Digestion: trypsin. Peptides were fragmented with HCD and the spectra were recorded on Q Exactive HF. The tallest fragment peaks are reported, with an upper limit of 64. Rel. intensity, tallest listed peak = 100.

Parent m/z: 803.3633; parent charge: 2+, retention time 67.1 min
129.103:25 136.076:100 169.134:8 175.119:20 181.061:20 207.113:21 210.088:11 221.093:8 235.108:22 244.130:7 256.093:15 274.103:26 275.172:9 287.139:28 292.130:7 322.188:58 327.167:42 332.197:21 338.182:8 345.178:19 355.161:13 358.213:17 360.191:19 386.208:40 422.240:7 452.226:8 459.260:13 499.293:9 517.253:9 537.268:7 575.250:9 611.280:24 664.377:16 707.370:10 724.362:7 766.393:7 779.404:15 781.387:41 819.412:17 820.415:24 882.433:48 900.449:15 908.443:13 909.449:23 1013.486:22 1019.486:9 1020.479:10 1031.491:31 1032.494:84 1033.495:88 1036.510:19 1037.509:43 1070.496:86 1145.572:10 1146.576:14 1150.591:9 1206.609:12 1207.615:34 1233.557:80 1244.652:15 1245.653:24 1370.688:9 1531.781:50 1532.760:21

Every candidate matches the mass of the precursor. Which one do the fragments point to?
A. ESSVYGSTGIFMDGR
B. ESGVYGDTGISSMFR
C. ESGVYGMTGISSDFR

Candidate C. Ion matches (b and y): 1 for A, 6 for B and 9 for C.

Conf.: 0.99
Annotated peaks: imm(Y) 136.08; y10 1070.50; y11 1233.56; y2 322.19; y8 882.43; y7 781.39; b3 274.10; y5 611.28; y1 175.12; int. GISS 345.18; b3-H2O 256.09; b4-H2O 355.16; b6-H2O 575.25; int. SGV 244.13; y6 724.36